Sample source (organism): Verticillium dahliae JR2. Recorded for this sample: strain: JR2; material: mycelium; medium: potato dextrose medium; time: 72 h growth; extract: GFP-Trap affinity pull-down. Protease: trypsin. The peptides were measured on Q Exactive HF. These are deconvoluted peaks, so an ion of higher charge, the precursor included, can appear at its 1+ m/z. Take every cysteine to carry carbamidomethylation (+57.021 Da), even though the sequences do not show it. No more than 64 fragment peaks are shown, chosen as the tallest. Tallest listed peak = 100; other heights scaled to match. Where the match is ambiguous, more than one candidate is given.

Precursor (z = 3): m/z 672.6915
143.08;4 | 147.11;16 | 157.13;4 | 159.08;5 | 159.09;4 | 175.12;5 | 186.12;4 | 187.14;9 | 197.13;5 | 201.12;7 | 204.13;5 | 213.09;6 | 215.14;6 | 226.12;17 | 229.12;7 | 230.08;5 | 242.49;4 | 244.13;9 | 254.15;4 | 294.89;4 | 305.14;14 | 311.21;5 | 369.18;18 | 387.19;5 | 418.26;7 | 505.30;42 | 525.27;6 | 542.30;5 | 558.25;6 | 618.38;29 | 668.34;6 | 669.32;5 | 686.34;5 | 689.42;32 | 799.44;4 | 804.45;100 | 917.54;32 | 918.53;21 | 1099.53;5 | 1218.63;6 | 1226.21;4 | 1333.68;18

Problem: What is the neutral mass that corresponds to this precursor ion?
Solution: It comes to 2015.053 Da, via (m/z − 1.00728) × 3.

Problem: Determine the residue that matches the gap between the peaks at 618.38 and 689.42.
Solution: The gap equals 71.04 and corresponds to alanine (A), which has a residue mass of 71.04.

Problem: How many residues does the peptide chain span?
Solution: A total of 21 residues.

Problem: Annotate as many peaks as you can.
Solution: 147.11 = y1, 204.13 = y2, 418.26 = y4, 505.30 = y5, 618.38 = y6, 689.42 = y7, 804.45 = y8, 917.54 = y9, 143.08 = b2, 244.13 = b3, 542.30 = b6, 686.34 = b8, 799.44 = b9, 1099.53 = b12, 186.12 = y2-H2O, 201.12 = y4-NH3^2, 226.12 = b3-H2O, 525.27 = b6-NH3, 668.34 = b8-H2O, 669.32 = b8-NH3, 159.08 = int AS, 187.14 = int TL-CO, 197.13 = int TL-H2O, 215.14 = int TL, 229.12 = int ID, 230.08 = int DN, 387.19 = int DALS

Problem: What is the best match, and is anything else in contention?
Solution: {"AATLNASGIDNALDALSLTGK": 0.99}

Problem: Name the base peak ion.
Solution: The ion y8 accounts for m/z 804.45: the last 8 residues (DALSLTGK), charge 1+.

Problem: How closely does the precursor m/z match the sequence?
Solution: The calculated value is m/z 672.6918, and the resulting error is -0.4 ppm.

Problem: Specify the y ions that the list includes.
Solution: y1, y2, y4, y5, y6, y7, y8 and y9.